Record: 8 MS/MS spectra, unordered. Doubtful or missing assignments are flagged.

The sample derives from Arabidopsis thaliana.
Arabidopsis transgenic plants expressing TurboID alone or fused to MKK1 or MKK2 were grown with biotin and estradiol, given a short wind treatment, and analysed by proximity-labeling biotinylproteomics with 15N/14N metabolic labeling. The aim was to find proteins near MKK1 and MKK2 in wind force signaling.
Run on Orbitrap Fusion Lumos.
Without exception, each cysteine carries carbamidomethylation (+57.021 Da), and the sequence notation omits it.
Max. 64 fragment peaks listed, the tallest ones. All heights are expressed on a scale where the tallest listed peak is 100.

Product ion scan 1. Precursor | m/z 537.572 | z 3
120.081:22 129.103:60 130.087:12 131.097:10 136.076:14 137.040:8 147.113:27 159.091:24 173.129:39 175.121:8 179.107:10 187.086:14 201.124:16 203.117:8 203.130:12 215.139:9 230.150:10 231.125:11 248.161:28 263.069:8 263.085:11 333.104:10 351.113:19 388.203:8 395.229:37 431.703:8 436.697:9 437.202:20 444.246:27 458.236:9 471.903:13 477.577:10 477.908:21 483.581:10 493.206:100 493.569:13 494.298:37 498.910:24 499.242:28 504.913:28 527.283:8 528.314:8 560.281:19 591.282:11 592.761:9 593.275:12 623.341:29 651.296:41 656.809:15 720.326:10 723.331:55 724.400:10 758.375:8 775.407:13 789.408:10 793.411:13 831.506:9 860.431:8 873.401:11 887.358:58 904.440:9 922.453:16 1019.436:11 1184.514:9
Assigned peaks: y1 +K (147.113) | y2 +T (248.161) | y3 +F (395.229) | y4 +V (494.298) | y5 +E (623.341) | b2 +KT (230.150) | b4 +VD (444.246) | b5 +M(ox) (591.282) | b6 +E (720.326) | y1-18 (129.103) | y1-17 (130.087) | y7-98 (793.411) | y8-98 (922.453) | y10-98 (1184.514) | y10-98^2+ (592.761) | b5-64 (527.283) | b9-98 (1019.436) | parent-98^3+ (504.913) | imm(F) (120.081)
Leading candidate: KTVDM(ox)ES(ph)TEVFTK (95%); else KTVDM(ox)EST(ph)EVFTK (5%)
The doubt is over which residue is modified.
Modifications: oxidation on M5 and phosphorylation on S7

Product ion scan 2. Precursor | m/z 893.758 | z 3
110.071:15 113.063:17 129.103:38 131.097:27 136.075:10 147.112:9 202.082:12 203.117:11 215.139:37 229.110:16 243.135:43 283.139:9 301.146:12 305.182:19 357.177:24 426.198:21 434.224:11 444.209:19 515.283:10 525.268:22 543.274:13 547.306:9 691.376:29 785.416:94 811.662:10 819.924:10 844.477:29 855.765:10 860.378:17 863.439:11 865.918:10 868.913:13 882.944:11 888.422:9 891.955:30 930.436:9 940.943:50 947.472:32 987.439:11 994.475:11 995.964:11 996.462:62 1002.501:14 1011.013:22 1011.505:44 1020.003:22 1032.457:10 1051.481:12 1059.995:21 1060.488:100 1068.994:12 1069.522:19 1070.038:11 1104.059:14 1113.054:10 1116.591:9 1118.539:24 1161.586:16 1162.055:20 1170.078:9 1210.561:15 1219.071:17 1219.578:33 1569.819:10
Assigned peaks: y1 +K (147.112) | y3 +TG (305.182) | y4 +E (434.224) | y5 +L (547.306) | y8 +PSL (844.477) | y12 (1116.591) | y16 (1569.819) | y16^2+ (785.416) | y17^2+ +S(ph) (868.913) | y19^2+ +GS (940.943) | y21^2+ +QQ (1068.994) | y22^2+ +V (1118.539) | y23^2+ +S (1162.055) | y24^2+ +N (1219.071) | b2 +LE (243.135) | b3 +N (357.177) | b4 +S (444.209) | b5 +V (543.274) | y1-18 (129.103) | y17-98^2+ (819.924) | y18-98^2+ (863.439) | y19-98^2+ (891.955) | y20-18^2+ (995.964) | y20-17^2+ (996.462) | y21-98^2+ (1020.003) | y21-18^2+ (1059.995) | y21-17^2+ (1060.488) | y23-98^2+ (1113.054) | y24-98^2+ (1170.078) | y24-17^2+ (1210.561) | b4-18 (426.198) | b5-18 (525.268) | a2 (215.139) | a5 (515.283) | int. NS (202.082) | int. NSV-18 (283.139) | int. NSV (301.146) | y24^2+ iso1 (1219.578)
Leading candidate: LENSVQQGSS(ph)PREAGSGAPSLLETGK (98%)
Modifications: phosphorylation on S10

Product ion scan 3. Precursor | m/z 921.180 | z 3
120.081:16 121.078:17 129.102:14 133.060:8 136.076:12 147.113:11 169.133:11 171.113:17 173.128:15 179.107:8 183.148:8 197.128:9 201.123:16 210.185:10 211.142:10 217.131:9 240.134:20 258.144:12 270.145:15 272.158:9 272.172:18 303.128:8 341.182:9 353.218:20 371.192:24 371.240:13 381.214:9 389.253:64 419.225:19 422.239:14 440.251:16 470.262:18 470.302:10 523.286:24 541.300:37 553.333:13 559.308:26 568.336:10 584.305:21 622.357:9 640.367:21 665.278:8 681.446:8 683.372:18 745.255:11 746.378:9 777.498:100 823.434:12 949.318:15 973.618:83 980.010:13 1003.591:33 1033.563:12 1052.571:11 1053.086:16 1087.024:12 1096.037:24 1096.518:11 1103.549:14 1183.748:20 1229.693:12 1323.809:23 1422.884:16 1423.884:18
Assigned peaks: no assignments
Leading candidate: none found

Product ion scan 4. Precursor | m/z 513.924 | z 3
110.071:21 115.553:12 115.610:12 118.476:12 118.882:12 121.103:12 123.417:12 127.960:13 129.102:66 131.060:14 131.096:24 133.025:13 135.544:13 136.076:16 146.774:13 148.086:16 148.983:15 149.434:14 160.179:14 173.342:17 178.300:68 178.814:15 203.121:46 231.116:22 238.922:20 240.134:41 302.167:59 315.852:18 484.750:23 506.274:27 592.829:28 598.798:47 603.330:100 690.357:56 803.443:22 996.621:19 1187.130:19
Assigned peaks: no assignments
Leading candidate: no peptide assigned

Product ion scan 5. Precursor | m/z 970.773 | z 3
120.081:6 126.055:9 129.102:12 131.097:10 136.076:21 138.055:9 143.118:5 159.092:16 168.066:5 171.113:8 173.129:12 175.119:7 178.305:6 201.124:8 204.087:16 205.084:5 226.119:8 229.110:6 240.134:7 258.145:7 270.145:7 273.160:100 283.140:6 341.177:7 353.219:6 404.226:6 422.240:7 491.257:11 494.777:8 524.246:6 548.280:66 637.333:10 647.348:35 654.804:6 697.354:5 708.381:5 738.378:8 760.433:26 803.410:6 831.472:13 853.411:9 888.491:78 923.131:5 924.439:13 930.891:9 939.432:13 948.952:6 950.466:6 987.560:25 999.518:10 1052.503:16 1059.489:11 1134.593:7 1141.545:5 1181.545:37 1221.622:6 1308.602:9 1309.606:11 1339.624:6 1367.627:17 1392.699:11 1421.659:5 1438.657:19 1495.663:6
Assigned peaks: y1 +R (175.119) | y3 +TQ (404.226) | y4 +S (491.257) | y5 +G (548.280) | y6 +V (647.348) | y7 +L (760.433) | y8 +A (831.472) | y9 +G (888.491) | y10 +V (987.560) | y11 +M(ox) (1134.593) | b5 (524.246) | b6 +L (637.333) | b7 +T (738.378) | b8 +D (853.411) | b9 +A (924.439) | b10 +Q (1052.503) | b11 +E (1181.545) | b12 +W (1367.627) | b13 +A (1438.657) | a3 (258.145) | a12 (1339.624) | int. AV-28 (143.118) | int. AV (171.113) | int. VT-28 (173.129) | int. VT (201.124) | imm(W) (159.092)
Leading candidate: DAVTHLTDAQEWAGGGS(ph)M(ox)VGALVGSTQR (99%)
Modifications: phosphorylation on S17 and oxidation on M18

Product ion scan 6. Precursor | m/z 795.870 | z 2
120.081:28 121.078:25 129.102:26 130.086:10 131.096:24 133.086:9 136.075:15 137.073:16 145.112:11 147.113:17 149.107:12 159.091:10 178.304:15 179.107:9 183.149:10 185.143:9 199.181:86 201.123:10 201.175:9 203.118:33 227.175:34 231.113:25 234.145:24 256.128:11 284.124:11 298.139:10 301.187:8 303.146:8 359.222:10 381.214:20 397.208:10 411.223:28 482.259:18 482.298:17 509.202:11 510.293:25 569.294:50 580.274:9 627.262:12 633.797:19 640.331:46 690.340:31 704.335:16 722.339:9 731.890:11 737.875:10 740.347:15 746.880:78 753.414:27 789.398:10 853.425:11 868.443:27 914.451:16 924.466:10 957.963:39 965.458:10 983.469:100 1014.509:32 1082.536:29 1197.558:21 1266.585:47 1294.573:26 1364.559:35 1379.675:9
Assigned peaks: y1 +K (147.113) | y2 +S (234.145) | y3 +F (381.214) | y4 +T (482.259) | y5 +S (569.294) | y6 +A (640.331) | y7 +L (753.414) | y8 +D (868.443) | y9 +D (983.469) | y10 +V (1082.536) | y11 +D (1197.558) | y12 +S(ph) (1364.559) | b2 +LL (227.175) | b4 +S(ph)D (509.202) | y1-18 (129.102) | y1-17 (130.086) | y9-18 (965.458) | y12-98 (1266.585) | y12-98^2+ (633.797) | y13-98 (1379.675) | y13-98^2+ (690.340) | b4-98 (411.223) | b5-98 (510.293) | b7-98 (740.347) | b8-98 (853.425) | b9-98 (924.466) | a2 (199.181) | parent-98^2+ (746.880) | imm(F) (120.081)
Leading candidate: LLS(ph)DVDDLASTFSK (99%)
Modifications: phosphorylation on S3 | Species: Arabidopsis thaliana

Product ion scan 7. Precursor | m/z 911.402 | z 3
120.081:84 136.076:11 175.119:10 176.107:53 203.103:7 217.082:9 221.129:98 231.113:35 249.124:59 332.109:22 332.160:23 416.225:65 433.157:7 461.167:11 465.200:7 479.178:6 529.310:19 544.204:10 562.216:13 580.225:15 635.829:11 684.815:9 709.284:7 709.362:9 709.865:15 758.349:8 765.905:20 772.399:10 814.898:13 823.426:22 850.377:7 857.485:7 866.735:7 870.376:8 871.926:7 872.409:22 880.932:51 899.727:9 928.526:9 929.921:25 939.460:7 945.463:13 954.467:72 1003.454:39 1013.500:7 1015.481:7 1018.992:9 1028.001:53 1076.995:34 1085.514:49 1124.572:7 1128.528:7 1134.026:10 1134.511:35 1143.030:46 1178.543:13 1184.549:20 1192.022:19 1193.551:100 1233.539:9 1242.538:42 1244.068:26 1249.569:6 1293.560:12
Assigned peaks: y1 +R (175.119) | y4 +PGS (416.225) | y5 +L (529.310) | y8 +S(ph)SS (870.376) | y12^2+ (684.815) | y13^2+ +F (758.349) | y14^2+ +I (814.898) | y15^2+ +D (872.409) | y16^2+ +D (929.921) | y17^2+ +F (1003.454) | y18^2+ +F (1076.995) | y19^2+ +D (1134.511) | y20^2+ +D (1192.022) | y21^2+ +T (1242.538) | b2 +FT (249.124) | b4 +TD (465.200) | b5 +D (580.225) | y8-98 (772.399) | y10-98 (1015.481) | y12-98^2+ (635.829) | y13-98^2+ (709.362) | y14-98^2+ (765.905) | y15-98^2+ (823.426) | y16-98^2+ (880.932) | y17-98^2+ (954.467) | y18-98^2+ (1028.001) | y19-98^2+ (1085.514) | y20-98^2+ (1143.030) | y21-98^2+ (1193.551) | y21-18^2+ (1233.539) | y22-98^2+ (1244.068) | b2-18 (231.113) | b3-18 (332.160) | b5-18 (562.216) | b6-18 (709.284) | a2 (221.129) | int. TT (203.103) | int. TD (217.082) | int. TDD (332.109) | int. TTDD (433.157) | int. TDDF (479.178) | imm(F) (120.081) | y13-98^2+ iso1 (709.865)
Leading candidate: FTTDDFFDDIFRVNES(ph)SSLPGSR (50%); else FTTDDFFDDIFRVNESS(ph)SLPGSR (30%); else FTTDDFFDDIFRVNESSS(ph)LPGSR (20%)
The doubt is over which residue is modified.
Species: Arabidopsis thaliana

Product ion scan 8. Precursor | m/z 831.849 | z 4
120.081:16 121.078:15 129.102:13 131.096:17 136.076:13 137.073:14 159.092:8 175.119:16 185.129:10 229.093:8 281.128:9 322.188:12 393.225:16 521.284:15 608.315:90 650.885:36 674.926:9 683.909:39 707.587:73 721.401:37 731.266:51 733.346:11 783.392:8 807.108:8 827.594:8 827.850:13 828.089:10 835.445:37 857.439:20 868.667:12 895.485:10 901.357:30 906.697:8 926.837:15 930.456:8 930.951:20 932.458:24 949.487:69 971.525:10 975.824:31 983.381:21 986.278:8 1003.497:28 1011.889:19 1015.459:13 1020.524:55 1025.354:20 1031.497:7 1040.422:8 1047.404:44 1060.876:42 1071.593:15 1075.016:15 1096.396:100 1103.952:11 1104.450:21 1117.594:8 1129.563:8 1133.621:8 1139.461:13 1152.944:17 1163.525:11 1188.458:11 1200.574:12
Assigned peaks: y1 +R (175.119) | y2 +F (322.188) | y3 +A (393.225) | y4 +Q (521.284) | y5 +S (608.315) | y6 +L (721.401) | y7 +N (835.445) | y8 +N (949.487) | y9 +A (1020.524) | b8 (986.278) | b15^2+ (975.824) | b15^3+ (650.885) | b16^2+ +V (1025.354) | b16^3+ (683.909) | b17^2+ +A (1060.876) | b17^3+ (707.587) | b18^2+ +A (1096.396) | b18^3+ (731.266) | b19^2+ +L (1152.944) | b20^2+ +A (1188.458) | b22^3+ +NN (868.667) | y8-17 (932.458) | y9-17 (1003.497) | b15-98^2+ (926.837) | b17-98^2+ (1011.889) | b18-98^2+ (1047.404) | b19-98^2+ (1103.952) | b20-98^2+ (1139.461) | parent-17^4+ (827.594) | int. AL (185.129) | int. NN (229.093) | imm(F) (120.081) | imm(Y) (136.076) | parent-17^4+ iso1 (827.850) | parent-17^4+ iso2 (828.089) | b19-98^2+ iso1 (1104.450)
Leading candidate: SRDS(ph)DDDDYHDRDYDVAALANNLSQAFR (80%); else S(ph)RDSDDDDYHDRDYDVAALANNLSQAFR (15%)
The doubt is over which residue is modified.